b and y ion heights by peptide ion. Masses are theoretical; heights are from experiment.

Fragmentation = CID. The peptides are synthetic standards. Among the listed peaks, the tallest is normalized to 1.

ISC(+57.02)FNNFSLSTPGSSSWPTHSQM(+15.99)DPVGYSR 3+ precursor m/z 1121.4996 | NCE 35
482.236/0.02 "y_4+"
646.788/0.02 "y_11++"
678.357/0.19 "y_6+"
736.308/0.03 "b_6+"
745.838/0.12 "y_13++"
793.384/0.01 "y_7+"
838.878/0.05 "y_14++"
882.394/0.03 "y_15++"
883.377/0.04 "b_7+"
925.910/0.06 "y_16++"
940.419/0.02 "y_8+"
969.426/0.02 "y_17++"
970.409/0.03 "b_8+"
997.937/0.04 "y_18++"
1046.463/1.00 "y_19++"
1068.478/0.03 "y_9+"
1083.493/0.08 "b_9+"
1096.987/0.22 "y_20++"
1104.494/0.02 "b_20++"
1140.503/0.39 "y_21++"
1155.510/0.03 "y_10+"
1170.525/0.03 "b_10+"
1197.045/0.22 "y_22++"
1240.561/0.54 "y_23++"
1271.573/0.04 "b_11+"
1292.569/0.01 "y_11+"
1314.095/0.20 "y_24++"
1343.071/0.04 "b_24++"
1371.117/0.15 "y_25++"
1428.138/0.15 "y_26++"
1441.131/0.01 "b_26++"
1490.669/0.04 "y_13+"
1501.672/0.14 "y_27++"
1512.679/0.01 "b_14+"
1551.174/0.01 "b_28++"
1581.688/0.03 "y_28++"
1594.690/0.01 "b_29++"
1872.822/0.01 "b_17+"

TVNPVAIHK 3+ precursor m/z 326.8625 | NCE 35
147.113/0.01 "y_1+"
201.123/0.13 "b_2+"
234.650/0.02 "y_4++"
284.172/0.02 "y_2+"
315.166/0.03 "b_3+"
332.711/0.04 "y_6++"
389.732/1.00 "y_7++"
397.256/0.05 "y_3+"
412.219/0.05 "b_4+"
416.737/0.02 "b_8++"
439.266/0.18 "y_8++"
468.293/0.26 "y_4+"
511.287/0.02 "b_5+"

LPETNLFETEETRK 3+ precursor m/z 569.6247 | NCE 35
211.144/0.03 "b_2+"
382.201/0.06 "y_6++"
446.722/0.03 "y_7++"
520.256/0.09 "y_8++"
633.820/0.06 "y_10++"
668.361/0.03 "b_6+"
684.344/0.24 "y_11++"
748.865/0.74 "y_12++"
763.394/0.03 "y_6+"
797.391/1.00 "y_13++"

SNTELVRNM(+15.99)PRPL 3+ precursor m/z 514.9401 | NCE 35
202.082/0.12 "b_2+"
241.658/0.01 "y_4++"
303.130/0.03 "b_3+"
372.197/0.02 "y_6++"
400.717/0.03 "b_7++"
432.173/0.03 "b_4+"
450.248/0.31 "y_7++"
457.738/0.03 "b_8++"
482.309/0.15 "y_4+"
499.782/0.37 "y_8++"
531.256/0.06 "b_9++"
545.257/0.02 "b_5+"
556.324/0.48 "y_9++"
620.845/0.53 "y_10++"
644.325/0.03 "b_6+"
657.833/0.02 "b_11++"
671.369/1.00 "y_11++"
706.359/0.01 "b_12++"
728.390/0.02 "y_12++"
743.387/0.03 "y_6+"

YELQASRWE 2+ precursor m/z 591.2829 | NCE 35
293.113/0.89 "b_2+"
334.140/0.31 "y_2+"
388.688/0.03 "y_6++"
406.197/0.29 "b_3+"
424.717/0.07 "b_7++"
445.230/0.40 "y_7++"
490.241/0.31 "y_3+"
509.751/0.05 "y_8++"
517.756/0.31 "b_8++"
534.256/0.27 "b_4+"
577.273/0.72 "y_4+"
605.293/0.16 "b_5+"
648.310/1.00 "y_5+"
692.325/0.09 "b_6+"
776.369/0.67 "y_6+"
848.426/0.64 "b_7+"
889.453/0.97 "y_7+"
1018.495/0.03 "y_8+"
1034.505/0.17 "b_8+"

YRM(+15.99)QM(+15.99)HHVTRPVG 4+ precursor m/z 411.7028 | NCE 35
314.692/0.25 "y_6++"
320.172/0.17 "b_2+"
339.478/0.25 "b_7+++"
371.654/0.08 "b_5++"
372.501/0.25 "b_8+++"
383.222/0.33 "y_7++"
393.201/0.50 "y_10+++"
428.262/0.17 "y_4+"
440.184/0.08 "b_6++"
442.213/0.08 "y_11+++"
451.751/0.58 "y_8++"
467.207/0.08 "b_3+"
494.247/0.83 "y_12+++"
508.713/1.00 "b_7++"
523.591/0.33 "b_12+++"
525.269/0.25 "y_9++"
529.309/0.83 "y_5+"
628.378/0.17 "y_6+"

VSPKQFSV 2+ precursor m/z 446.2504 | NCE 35
187.108/0.16 "b_2+"
205.118/0.02 "y_2+"
344.195/0.01 "b_6++"
353.200/1.00 "y_6++"
387.711/0.07 "b_7++"
396.716/0.06 "y_7++"
687.382/0.04 "b_6+"
705.393/0.44 "y_6+"
774.414/0.06 "b_7+"
792.425/0.02 "y_7+"

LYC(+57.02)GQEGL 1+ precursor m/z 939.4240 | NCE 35
437.185/0.10 "b_3+"
446.225/0.06 "y_4+"
494.207/0.01 "b_4+"
503.246/0.07 "y_5+"
622.265/0.40 "b_5+"
663.277/1.00 "y_6+"
751.308/0.99 "b_6+"
808.329/0.31 "b_7+"
826.340/0.12 "y_7+"

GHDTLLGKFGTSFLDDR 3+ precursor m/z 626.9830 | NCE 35
195.088/0.10 "b_2+"
290.146/0.35 "y_2+"
310.115/0.06 "b_3+"
405.173/0.06 "y_3+"
411.162/0.06 "b_4+"
485.261/0.06 "b_9++"
513.772/0.13 "b_10++"
518.257/0.16 "y_4+"
524.246/0.16 "b_5+"
529.251/0.06 "y_9++"
564.296/0.06 "b_11++"
593.299/0.10 "y_10++"
607.812/0.13 "b_12++"
637.330/0.23 "b_6+"
665.325/0.16 "y_5+"
678.351/0.32 "y_12++"
681.346/0.10 "b_13++"
694.352/0.10 "b_7+"
734.893/0.16 "y_13++"
737.888/0.13 "b_14++"
752.357/0.19 "y_6+"
785.417/0.39 "y_14++"
795.402/0.42 "b_15++"
822.447/0.13 "b_8+"
842.931/1.00 "y_15++"
852.915/0.06 "b_16++"
853.405/0.13 "y_7+"
910.427/0.19 "y_8+"
911.460/0.06 "y_16++"
1057.495/0.19 "y_9+"